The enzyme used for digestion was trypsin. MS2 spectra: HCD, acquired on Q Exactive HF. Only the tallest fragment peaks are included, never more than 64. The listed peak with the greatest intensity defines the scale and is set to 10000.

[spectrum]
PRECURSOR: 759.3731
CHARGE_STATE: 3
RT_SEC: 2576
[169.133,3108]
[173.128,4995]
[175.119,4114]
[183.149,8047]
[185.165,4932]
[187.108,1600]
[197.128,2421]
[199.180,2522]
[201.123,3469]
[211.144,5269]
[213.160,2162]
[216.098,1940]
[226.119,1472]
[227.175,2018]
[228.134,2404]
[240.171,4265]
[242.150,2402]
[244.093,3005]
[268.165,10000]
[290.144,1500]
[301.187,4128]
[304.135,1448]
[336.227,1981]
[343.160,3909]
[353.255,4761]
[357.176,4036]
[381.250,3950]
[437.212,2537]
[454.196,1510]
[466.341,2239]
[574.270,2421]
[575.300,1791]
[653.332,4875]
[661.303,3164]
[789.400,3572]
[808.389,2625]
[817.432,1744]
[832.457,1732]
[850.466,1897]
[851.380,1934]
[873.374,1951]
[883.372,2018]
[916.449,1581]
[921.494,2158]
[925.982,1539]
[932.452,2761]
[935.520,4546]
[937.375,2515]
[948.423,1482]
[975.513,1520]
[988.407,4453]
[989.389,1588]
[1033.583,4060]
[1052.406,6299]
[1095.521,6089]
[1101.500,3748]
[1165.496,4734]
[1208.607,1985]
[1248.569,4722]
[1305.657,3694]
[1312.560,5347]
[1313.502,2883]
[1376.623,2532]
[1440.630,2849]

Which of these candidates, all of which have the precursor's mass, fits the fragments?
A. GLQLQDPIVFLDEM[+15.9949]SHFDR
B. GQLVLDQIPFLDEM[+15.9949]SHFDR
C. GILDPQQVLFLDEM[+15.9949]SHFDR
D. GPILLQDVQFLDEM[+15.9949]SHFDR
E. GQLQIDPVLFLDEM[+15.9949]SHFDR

Option D. Matching the b and y ions to the spectrum gives 9 for A, 9 for B, 9 for C, 13 for D and 9 for E.

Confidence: 99%
Peak annotations: 268.165 b3 | 1052.406 y8 | 1312.560 y10 | 353.255 a4 | 1165.496 y9 | 988.407 y8-CH4SO | 240.171 a3 | 175.119 y1 | 357.176 internal LQD | 381.250 b4 | 343.160 internal QDV | 661.303 y5 | 1440.630 y11 | 437.212 y3 | 1376.623 y11-CH4SO | 937.375 y7 | 574.270 y4 | 883.372 y14-NH3 2+ | 290.144 y2 | 948.423 y15 2+